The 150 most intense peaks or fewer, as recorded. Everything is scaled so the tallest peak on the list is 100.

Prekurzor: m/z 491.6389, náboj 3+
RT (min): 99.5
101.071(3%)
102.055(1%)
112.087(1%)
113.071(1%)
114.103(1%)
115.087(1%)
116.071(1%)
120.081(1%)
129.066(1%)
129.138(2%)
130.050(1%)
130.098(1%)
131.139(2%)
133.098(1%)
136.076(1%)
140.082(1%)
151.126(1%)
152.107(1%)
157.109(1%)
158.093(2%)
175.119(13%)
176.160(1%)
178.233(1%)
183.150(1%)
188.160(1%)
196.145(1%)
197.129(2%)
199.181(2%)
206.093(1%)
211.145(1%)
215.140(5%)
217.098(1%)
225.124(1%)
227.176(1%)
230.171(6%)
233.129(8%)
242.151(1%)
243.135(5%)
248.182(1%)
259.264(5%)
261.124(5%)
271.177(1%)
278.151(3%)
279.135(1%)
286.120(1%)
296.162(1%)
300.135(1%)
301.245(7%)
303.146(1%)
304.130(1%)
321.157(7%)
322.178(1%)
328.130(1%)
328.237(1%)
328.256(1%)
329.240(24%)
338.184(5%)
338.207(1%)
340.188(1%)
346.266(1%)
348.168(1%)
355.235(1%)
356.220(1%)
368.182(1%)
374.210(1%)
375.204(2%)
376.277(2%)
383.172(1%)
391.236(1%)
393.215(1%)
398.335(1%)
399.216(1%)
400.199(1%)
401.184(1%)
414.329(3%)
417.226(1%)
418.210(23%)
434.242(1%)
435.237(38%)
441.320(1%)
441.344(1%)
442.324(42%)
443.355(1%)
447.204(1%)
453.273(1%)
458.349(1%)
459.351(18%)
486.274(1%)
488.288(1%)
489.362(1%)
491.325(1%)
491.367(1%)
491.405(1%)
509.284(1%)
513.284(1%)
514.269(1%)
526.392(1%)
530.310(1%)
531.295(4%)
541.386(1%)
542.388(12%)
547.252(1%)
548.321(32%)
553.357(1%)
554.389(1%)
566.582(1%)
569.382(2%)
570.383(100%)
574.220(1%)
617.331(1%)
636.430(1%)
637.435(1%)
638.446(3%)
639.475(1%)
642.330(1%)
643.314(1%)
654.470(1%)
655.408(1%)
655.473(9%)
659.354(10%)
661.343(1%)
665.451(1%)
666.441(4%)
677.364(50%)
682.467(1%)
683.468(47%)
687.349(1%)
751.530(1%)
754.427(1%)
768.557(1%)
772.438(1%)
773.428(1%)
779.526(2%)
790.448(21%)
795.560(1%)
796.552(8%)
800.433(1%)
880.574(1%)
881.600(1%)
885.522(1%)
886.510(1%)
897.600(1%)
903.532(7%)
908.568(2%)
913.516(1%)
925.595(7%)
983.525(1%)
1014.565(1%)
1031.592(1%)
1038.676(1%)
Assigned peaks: immonium Q = 101.071; immonium E = 102.055; immonium R-NH3 = 112.087; reporter ion = 129.138; reporter ion = 131.139; immonium Y = 136.076; y1-H2O = 157.109; y1-NH3 = 158.093; y1 = 175.119; internal LP-CO = 183.150; internal LL-CO = 199.181; internal LP = 211.145; internal LE-CO = 215.140; internal LE-H2O = 225.124; internal LL = 227.176; intact tag = 230.171; internal PY-CO = 233.129; internal LQ = 242.151; internal LE = 243.135; internal PY = 261.124; a1 = 301.245; y2-NH3 = 321.157; internal ELP-H2O = 322.178; b1 = 329.240; y2 = 338.184; internal LLE-H2O = 338.207; internal ELP = 340.188; internal LQL = 355.235; internal LLE = 356.220; internal LPY = 374.210; a2 = 414.329; y3-H2O = 417.226; y3-NH3 = 418.210; y3 = 435.237; b2 = 442.324; internal LELP = 453.273; y4-H2O = 530.310; y4-NH3 = 531.295; a3 = 542.388; y4 = 548.321; b3-NH3 = 553.357; b3 = 570.383; a4 = 655.473; y5-H2O = 659.354; b4-H2O = 665.451; b4-NH3 = 666.441; y5 = 677.364; b4 = 683.468; a5 = 768.557; y6-H2O = 772.438; y6-NH3 = 773.428; b5-NH3 = 779.526; y6 = 790.448; b5 = 796.552; y7-H2O = 885.522; y7-NH3 = 886.510; a6 = 897.600; y7 = 903.532; b6-NH3 = 908.568; b6 = 925.595; y8-NH3 = 1014.565; y8 = 1031.592; b7 = 1038.676
Shortlist:
- (tmt)-VLQLLELPYR (firm)
Mods: a TMT 6/10/11-plex tag on the N-terminus
Formula: C67[13C]4H118N15[15N]O17
Theoretical neutral mass: 1471.8965 Da
Mass error: -1.1 ppm
Bonds covered: 9 of 9
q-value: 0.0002

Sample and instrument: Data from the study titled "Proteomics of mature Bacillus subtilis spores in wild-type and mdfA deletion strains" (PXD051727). This sample is of Bacillus subtilis PY79 origin. Sample details: strain: PY79; material: mature spores; extract: high pH reversed-phase peptide fraction; fraction: 7. Digestion: trypsin. The instrument used was Orbitrap Fusion.